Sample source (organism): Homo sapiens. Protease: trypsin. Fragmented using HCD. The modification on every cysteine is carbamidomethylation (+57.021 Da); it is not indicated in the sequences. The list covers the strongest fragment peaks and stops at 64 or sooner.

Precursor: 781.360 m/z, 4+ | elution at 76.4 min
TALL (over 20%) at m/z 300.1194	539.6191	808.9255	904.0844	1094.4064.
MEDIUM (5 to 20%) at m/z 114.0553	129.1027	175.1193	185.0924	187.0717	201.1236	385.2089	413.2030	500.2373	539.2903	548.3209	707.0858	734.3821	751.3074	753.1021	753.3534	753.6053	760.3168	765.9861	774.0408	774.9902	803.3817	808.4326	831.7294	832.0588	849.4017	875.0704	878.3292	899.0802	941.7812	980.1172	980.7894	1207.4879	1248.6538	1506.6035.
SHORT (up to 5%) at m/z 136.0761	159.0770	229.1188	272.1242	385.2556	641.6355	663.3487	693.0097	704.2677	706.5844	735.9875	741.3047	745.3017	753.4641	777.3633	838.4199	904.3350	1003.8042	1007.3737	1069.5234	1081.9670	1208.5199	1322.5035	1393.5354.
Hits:
1. [Carbamyl]-AADISESSGADCKGDPRNSAKLDADYPLR | 90%
Modifications: carbamylation on the N-terminus | Formula: C127H204N40O50S | Species: Homo sapiens | Observed mass: 3121.411 Da
Ion assignments: {"Imm-Y": 136.0761, "y1": 175.1193, "y3": 385.2556, "y14(3+)": 539.2903, "y4": 548.3209, "y5": 663.3487, "y6": 734.3821, "b15-18(2+)": 745.3017, "y14(2+)": 808.4326, "y23(3+)": 831.7294, "y23(3+) M+1": 832.0588, "y7": 849.4017, "y11": 1248.6538}